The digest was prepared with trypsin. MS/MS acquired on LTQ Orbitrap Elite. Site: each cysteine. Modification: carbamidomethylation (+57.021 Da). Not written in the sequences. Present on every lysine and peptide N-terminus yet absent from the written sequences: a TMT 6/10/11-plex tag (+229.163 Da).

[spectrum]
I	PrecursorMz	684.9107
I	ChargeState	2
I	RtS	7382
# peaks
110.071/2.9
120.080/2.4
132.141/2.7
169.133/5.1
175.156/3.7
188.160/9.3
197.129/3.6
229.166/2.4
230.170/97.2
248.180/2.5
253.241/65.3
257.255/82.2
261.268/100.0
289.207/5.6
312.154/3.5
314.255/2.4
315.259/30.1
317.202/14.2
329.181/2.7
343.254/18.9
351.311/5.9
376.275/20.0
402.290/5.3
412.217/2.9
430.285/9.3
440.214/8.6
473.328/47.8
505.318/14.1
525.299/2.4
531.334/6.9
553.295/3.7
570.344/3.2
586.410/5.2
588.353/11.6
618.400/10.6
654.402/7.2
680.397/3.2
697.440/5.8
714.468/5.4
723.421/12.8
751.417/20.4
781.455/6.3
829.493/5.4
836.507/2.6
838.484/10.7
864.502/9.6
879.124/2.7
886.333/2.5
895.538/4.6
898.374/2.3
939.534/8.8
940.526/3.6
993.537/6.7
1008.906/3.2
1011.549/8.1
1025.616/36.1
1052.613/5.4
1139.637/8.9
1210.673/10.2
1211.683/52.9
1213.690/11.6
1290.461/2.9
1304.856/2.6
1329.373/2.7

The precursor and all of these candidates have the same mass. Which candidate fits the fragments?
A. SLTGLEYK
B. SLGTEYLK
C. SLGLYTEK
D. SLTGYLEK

Candidate D, SLTGYLEK. Count the b and y ions that match: 10 for A, 8 for B, 8 for C and 14 for D.

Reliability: almost certain, 99%
Marked peaks:
  230.170 whole tag
  289.207 a1
  317.202 b1
  376.275 y1
  402.290 a2
  430.285 b2
  505.318 y2
  531.334 b3
  570.344 b4-H2O
  588.353 b4
  618.400 y3
  723.421 a5
  751.417 b5
  781.455 y4
  836.507 a6
  838.484 y5
  864.502 b6
  939.534 y6
  993.537 b7
  1052.613 y7